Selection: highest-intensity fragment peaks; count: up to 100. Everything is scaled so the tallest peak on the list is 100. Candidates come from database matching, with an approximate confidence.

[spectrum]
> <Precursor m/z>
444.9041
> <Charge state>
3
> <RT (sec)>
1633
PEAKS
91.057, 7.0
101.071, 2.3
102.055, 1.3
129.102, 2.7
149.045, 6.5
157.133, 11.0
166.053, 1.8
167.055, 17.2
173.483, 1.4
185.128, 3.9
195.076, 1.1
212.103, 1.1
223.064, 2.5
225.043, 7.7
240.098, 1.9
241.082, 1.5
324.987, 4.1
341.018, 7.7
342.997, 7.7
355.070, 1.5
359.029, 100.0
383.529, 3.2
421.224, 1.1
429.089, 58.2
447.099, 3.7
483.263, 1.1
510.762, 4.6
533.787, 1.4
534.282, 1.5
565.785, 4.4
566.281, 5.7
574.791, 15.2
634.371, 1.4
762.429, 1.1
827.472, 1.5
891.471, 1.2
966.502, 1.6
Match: ALQEEQARLKM[Oxidation]
Probability correct: 0.99
Runners-up: none close
Modifications: oxidation on M11
Elemental formula: C55H97N17O19S
Calculated mass: 1331.6867 Da
Share of listed intensity explained: 20%
Bonds covered: 7 of 10
Observed mass: 1331.690 Da
Order not fixed by the main ion series: A7-K10
Fragment assignments: {"166.053": "y1", "634.371": "y5", "762.429": "y6", "891.471": "y7", "510.762": "y8++", "574.791": "y9++", "383.529": "y9+++", "421.224": "y10+++", "185.128": "b2", "827.472": "y7-CH4SO", "565.785": "y9-H2O++", "566.281": "y9-NH3++", "157.133": "a2", "101.071": "imm. Q", "102.055": "imm. E"}

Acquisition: This sample is of Homo sapiens origin. The sample: run type: fraction series; strain: SK-N-MC expressing HLA-A*02:01; material: cells; health: Ewing sarcoma; treatment: interferon gamma; dose: 100 IU/mL; time: 24 h; extract: HLA class I peptides (bb7.2 immunoprecipitation); fraction: 6. Digestion protocol: none (no protease). Fragment spectra were generated by HCD and measured on Orbitrap Fusion.